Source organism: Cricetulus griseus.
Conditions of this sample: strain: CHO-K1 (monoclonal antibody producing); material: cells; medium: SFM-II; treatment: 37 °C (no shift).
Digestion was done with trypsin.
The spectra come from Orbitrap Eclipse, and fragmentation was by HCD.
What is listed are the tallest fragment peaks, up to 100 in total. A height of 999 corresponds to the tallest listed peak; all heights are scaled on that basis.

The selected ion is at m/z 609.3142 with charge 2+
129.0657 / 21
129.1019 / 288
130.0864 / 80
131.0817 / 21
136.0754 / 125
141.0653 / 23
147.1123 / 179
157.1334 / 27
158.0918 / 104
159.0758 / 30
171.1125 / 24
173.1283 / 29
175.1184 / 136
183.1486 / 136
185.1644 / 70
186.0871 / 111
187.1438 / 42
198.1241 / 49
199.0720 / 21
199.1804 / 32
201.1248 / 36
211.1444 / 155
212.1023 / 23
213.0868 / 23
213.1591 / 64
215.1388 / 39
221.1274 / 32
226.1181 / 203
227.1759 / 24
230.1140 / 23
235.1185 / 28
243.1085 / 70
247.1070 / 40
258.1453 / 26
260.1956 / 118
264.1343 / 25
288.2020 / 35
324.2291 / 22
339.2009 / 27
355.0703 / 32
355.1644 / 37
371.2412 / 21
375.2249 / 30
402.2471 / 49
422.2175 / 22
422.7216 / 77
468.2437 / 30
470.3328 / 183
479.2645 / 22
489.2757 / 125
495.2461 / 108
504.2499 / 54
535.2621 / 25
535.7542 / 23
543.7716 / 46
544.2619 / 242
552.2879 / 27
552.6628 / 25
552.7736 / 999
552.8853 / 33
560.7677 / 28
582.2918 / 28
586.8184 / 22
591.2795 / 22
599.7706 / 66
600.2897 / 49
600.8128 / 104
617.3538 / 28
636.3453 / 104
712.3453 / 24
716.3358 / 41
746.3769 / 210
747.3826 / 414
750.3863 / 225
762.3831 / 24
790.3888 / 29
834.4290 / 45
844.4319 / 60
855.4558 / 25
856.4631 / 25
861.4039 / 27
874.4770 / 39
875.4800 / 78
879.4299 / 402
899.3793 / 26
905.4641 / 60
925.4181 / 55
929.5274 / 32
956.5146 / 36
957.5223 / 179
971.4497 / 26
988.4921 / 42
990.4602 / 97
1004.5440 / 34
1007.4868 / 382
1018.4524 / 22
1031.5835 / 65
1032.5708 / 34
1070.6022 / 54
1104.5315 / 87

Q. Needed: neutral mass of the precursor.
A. The m/z less the proton mass (1.00728), all multiplied by 2, is 1216.614 Da.

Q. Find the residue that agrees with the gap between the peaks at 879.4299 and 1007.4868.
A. Gap: 128.0569 | Match: glutamine (Q) | Residue mass: 128.0586

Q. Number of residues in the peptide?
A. 10 amino acid residues.

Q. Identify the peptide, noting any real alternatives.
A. LPQENFSNLR (firm, 99%)

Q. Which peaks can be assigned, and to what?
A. y1-17 (158.0918) | y1 (175.1184) | a2 (183.1486) | int. PQ-28 (198.1241) | b2 (211.1444) | int. PQ (226.1181) | y2 (288.2020) | b3 (339.2009) | y3 (402.2471) | b4 (468.2437) | y4 (489.2757) | y8-18^2 (495.2461) | y8^2 (504.2499) | y9-18^2 (543.7716) | y9-17^2 (544.2619) | y9^2 (552.7736) | b5 (582.2918) | y5 (636.3453) | y6 (750.3863) | y7 (879.4299) | y8-17 (990.4602) | y8 (1007.4868) | y9 (1104.5315)

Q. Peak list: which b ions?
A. b2, b3, b4 and b5.

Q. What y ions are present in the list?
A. y1, y2, y3, y4, y5, y6, y7, y8 and y9.

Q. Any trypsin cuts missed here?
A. No, none.